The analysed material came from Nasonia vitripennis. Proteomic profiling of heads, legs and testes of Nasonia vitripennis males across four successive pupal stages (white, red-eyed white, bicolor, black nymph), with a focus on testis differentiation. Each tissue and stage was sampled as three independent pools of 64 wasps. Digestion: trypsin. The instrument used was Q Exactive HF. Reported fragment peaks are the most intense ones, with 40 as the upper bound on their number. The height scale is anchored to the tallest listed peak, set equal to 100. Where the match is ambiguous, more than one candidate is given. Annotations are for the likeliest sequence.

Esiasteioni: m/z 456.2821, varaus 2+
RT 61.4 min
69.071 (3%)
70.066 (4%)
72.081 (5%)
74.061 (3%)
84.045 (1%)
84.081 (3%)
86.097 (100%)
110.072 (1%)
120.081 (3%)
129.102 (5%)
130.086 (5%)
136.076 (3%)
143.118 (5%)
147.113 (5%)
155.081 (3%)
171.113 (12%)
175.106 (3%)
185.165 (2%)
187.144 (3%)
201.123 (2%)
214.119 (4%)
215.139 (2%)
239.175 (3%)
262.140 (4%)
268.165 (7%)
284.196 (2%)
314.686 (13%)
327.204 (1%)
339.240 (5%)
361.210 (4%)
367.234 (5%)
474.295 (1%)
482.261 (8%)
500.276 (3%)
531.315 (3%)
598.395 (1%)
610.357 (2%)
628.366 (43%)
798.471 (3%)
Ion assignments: 70.07 is immonium P, 72.08 is immonium V, 84.08 is immonium K-NH3, 86.10 is immonium L/I, 129.10 is y1-H2O, 130.09 is y1-NH3, 143.12 is a2, 147.11 is y1, 155.08 is int. PG, 171.11 is b2, 262.14 is y2, 268.17 is int. GIP, 284.20 is b3, 314.69 is y6 2+, 361.21 is y3, 367.23 is int. PGLV, 474.30 is y4, 482.26 is int. PGLVD, 531.32 is y5, 610.36 is y6-H2O, 628.37 is y6, 798.47 is y8
Interpretation: IGIPGLVDK
Probability correct: 0.99
Also possible: nothing close
Molecular formula: C42H74N10O12
Cleavages seen: 8 of 8
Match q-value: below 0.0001
Protein's organism: Nasonia vitripennis
Observed mass: 910.550 Da
Order taken from the database: none